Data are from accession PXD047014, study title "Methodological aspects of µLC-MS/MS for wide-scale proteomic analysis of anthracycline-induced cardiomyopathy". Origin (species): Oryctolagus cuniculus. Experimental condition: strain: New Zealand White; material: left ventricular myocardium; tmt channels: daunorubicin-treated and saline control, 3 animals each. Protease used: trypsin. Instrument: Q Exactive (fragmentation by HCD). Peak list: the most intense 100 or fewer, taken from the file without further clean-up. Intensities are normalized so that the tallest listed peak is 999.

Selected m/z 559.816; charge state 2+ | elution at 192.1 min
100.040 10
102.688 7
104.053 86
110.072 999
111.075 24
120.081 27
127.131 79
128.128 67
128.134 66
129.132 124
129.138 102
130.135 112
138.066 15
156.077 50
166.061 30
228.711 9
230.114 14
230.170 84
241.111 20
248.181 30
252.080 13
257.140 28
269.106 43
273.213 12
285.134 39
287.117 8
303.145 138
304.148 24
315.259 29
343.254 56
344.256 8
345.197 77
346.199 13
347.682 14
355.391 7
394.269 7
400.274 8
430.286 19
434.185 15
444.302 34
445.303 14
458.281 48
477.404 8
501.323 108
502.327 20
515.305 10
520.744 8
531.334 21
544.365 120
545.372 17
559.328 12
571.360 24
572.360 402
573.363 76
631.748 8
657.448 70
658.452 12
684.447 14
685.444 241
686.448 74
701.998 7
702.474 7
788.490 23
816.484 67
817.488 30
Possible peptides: {"[+229.1629]-LTGAIMHF": 0.99}
Formula: C49[13C]4H84N11[15N]O12S | Monoisotopic mass: 1117.6157 Da | Cleavages seen: 6 of 7 | Cleavage: one end was not made by the enzyme | Residues whose order the peaks leave open: H7-F8
Assignments:
imm M 104.05
imm H 110.07
imm H isotope 111.08
imm F 120.08
reporter 127.13
reporter 128.13
reporter 128.13
reporter 129.13
reporter 129.14
reporter 130.14
int(TGA) 230.11
intact tag 230.17
int(MH-CO) 241.11
int(MH) 269.11
y2-H2O+ 285.13
y2+ 303.15
y2+ isotope 304.15
a1+ 315.26
b1+ 343.25
b1+ isotope 344.26
y3+ 434.19
b2+ 444.30
b2+ isotope 445.30
b3+ 501.32
b3+ isotope 502.33
a4+ 544.37
a4+ isotope 545.37
b4+ 572.36
b4+ isotope 573.36
a5+ 657.45
a5+ isotope 658.45
b5+ 685.44
b5+ isotope 686.45
a6+ 788.49
b6+ 816.48
b6+ isotope 817.49